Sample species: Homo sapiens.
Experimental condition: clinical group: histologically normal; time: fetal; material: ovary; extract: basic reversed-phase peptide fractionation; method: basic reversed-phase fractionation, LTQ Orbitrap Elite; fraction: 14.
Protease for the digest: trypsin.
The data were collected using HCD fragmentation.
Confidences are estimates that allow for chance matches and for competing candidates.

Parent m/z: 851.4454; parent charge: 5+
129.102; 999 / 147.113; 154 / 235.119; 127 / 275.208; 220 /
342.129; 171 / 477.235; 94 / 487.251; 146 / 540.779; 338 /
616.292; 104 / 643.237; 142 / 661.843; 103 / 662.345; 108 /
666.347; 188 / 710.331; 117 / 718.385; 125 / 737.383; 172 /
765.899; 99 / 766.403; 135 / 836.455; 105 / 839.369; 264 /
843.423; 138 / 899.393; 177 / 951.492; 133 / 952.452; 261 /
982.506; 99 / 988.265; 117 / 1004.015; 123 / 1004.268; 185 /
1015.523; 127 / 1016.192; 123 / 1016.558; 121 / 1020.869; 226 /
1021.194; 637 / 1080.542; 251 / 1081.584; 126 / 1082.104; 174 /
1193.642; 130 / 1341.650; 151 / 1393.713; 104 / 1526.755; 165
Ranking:
#1 IKPHLM(ox)SQELPEDWDKQPVKVLVGKNFEDVAFDEKK | good
Modifications: oxidation on M6; Molecular formula: C193H302N48O58S; Calculated monoisotopic mass: 4252.1878 Da; Mass error: +0.7 ppm; Protein match: Protein disulfide-isomerase (P4HB, P07237); Residues: 351-386; Measured neutral mass: 4252.191 Da
Annotated peaks: 147.113 = y1 +K | 275.208 = y2 +K | 666.347 = y5 +FDE | 737.383 = y6 +A | 836.455 = y7 +V | 1341.650 = y11 | 1526.755 = y13 +GK | 1081.584 = y19(2+) | 1020.869 = y26(3+) | 951.492 = b8 | 1080.542 = b9 +E | 540.779 = b9(2+) | 1193.642 = b10 +L | 129.102 = y1-H2O | 1016.558 = b9-CH4SO | 342.129 = int(PED) | 643.237 = int(PEDWD) | 710.331 = int(PHLM(ox)SQ)